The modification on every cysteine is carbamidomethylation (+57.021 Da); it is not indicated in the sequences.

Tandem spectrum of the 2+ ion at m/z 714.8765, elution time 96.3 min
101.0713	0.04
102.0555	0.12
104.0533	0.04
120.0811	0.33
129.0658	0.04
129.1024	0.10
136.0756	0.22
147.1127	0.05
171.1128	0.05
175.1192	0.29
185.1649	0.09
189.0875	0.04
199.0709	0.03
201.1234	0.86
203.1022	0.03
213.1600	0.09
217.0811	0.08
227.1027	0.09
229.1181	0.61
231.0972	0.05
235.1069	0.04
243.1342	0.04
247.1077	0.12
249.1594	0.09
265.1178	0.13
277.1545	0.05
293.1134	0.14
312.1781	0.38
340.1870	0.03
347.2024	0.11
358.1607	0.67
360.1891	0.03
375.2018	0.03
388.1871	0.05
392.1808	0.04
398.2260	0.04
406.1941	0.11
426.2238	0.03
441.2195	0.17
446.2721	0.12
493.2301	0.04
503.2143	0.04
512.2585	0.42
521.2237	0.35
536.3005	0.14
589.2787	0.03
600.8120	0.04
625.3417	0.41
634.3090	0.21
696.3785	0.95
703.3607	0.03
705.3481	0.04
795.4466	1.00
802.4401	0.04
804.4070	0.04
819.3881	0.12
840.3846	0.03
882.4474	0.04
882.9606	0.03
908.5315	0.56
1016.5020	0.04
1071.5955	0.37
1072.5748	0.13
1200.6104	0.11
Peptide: DLEYLVALAEHR
P(correct): 0.99
Modifications: none | Calculated monoisotopic mass: 1427.7409 Da | Explained intensity: 80% | Bonds covered: 10 of 11 | Order not fixed by the main ion series: D1-L2
Assignments: 102.0555 Imm-E; 136.0756 Imm-Y; 171.1128 int. VA; 175.1192 y1; 185.1649 int. LV-CO; 201.1234 a2; 213.1600 int. LV; 229.1181 b2; 243.1342 int. LE; 249.1594 int. YL-CO; 265.1178 int. EY-CO; 277.1545 int. YL; 293.1134 int. EY; 312.1781 y2; 358.1607 b3; 388.1871 int. LEY-H2O; 398.2260 y7^2; 406.1941 int. LEY; 441.2195 y3; 493.2301 a4; 503.2143 b4-H2O; 512.2585 y4; 521.2237 b4; 536.3005 y9^2; 625.3417 y5; 634.3090 b5; 696.3785 y6; 795.4466 y7; 804.4070 b7; 908.5315 y8; 1071.5955 y9

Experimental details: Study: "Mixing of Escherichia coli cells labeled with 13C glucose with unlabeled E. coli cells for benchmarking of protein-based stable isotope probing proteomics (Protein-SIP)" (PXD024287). The sample analysed here came from Escherichia coli. Protease for the digest: trypsin. Peptides were fragmented with HCD and the spectra were recorded on Q Exactive Plus.